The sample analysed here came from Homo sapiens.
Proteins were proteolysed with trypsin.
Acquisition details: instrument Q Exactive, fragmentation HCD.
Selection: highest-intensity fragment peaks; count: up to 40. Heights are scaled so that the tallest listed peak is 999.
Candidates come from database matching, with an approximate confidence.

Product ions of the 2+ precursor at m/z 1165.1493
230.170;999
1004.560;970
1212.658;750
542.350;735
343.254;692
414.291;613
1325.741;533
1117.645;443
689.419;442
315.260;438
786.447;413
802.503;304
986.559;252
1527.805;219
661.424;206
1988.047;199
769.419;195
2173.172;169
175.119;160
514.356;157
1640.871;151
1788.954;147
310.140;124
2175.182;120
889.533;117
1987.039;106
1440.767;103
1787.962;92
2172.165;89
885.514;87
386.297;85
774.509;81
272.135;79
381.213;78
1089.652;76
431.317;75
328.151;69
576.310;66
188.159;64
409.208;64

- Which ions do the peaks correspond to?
  y1 at 175.119, y5 at 576.310, y7 at 786.447, y8 at 885.514, y9 at 986.559, y11 at 1212.658, y12 at 1325.741, y13 at 1440.767, y14 at 1527.805, y15 at 1640.871, y16 at 1787.962, y18 at 1987.039, b1 at 343.254, b2 at 414.291, b3 at 542.350, b4 at 689.419, b5 at 802.503, b6 at 889.533, b7 at 1004.560, b8 at 1117.645, y2-NH3 at 272.135, y7-NH3 at 769.419, a1 at 315.260, a2 at 386.297, a3 at 514.356, a4 at 661.424, a5 at 774.509, a8 at 1089.652, int. PET-H2O at 310.140, int. PET at 328.151, whole tag at 230.170, y16 M+1 at 1788.954, y18 M+1 at 1988.047

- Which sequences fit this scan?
  1) [TMT6plex]-IAQFLSDIPETVPLSTVNR	firm

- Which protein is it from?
  3-ketoacyl-CoA thiolase, peroxisomal (ACAA1, P09110), residues 103 to 121.

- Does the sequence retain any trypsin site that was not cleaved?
  No, none.

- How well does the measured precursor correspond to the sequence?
  theoretical_mz=1165.1519; error=-2.2 ppm.